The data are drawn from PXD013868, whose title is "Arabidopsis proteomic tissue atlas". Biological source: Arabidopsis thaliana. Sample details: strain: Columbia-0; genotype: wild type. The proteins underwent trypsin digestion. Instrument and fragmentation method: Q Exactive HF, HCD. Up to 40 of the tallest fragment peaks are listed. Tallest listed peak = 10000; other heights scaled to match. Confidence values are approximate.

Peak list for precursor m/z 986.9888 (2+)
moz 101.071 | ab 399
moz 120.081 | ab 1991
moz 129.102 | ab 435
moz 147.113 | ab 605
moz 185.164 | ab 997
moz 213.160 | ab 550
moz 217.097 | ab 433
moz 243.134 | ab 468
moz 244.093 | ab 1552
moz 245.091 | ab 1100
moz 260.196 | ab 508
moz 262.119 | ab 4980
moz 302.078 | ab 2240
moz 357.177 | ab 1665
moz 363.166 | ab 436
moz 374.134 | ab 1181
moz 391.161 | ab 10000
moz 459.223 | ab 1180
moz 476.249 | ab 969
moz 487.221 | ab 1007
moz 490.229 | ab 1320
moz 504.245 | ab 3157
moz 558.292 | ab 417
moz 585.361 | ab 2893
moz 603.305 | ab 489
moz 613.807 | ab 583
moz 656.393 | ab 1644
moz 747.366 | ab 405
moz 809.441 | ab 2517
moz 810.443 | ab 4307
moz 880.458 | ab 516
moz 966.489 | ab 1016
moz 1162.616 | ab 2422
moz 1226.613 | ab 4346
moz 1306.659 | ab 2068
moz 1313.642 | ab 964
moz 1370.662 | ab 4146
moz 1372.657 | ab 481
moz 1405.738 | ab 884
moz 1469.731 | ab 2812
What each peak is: y1 at 147.113 | y2 at 260.196 | y5 at 585.361 | y6 at 656.393 | y8 at 966.489 | y10 at 1226.613 | y10(2+) at 613.807 | y11 at 1313.642 | y12 at 1370.662 | y13 at 1469.731 | b2 at 262.119 | b3 at 391.161 | b4 at 504.245 | b5 at 603.305 | b7 at 747.366 | y1-18 at 129.102 | y10-64 at 1162.616 | y12-64 at 1306.659 | y13-64 at 1405.738 | b2-17 at 245.091 | b3-17 at 374.134 | b4-17 at 487.221 | a3 at 363.166 | a4 at 476.249 | int(IV-28) at 185.164 | int(IV) at 213.160 | int(EI) at 243.134 | int(NE) at 244.093 | int(NEI) at 357.177 | immonium F at 120.081
Top hit: FNEIVGSPYYM(+15.99)APEVLK
Probability: 0.99
Other possibilities: none
Formula: C92H137N19O27S | Mass error: -1.1 ppm | Backbone bonds with an ion: 11 of 16 | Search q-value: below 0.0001